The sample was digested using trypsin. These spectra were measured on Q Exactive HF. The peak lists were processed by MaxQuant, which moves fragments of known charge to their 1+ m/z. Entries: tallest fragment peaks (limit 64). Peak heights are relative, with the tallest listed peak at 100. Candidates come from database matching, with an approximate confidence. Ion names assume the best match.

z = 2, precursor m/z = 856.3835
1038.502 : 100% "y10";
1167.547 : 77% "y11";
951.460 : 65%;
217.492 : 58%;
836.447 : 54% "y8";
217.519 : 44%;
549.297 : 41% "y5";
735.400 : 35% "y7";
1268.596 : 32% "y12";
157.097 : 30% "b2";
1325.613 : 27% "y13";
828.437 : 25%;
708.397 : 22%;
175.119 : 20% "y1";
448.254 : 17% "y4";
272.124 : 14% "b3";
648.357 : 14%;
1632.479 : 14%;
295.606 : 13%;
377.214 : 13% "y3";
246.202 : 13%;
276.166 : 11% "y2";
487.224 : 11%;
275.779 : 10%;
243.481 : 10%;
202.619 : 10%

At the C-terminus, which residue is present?
Residue: arginine (R).

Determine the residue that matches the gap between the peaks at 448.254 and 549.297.
The observed gap, 101.043, agrees with the residue mass of threonine (T), 101.048.

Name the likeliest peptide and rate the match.
- GVDDGTESDTSVTATTR - 0.99

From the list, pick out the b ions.
b2 and b3.

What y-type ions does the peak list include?
y1, y2, y3, y4, y5, y7, y8, y10, y11, y12 and y13.

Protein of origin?
Histone-lysine N-methyltransferase 2A (KMT2A, Q03164), residues 2719 to 2735.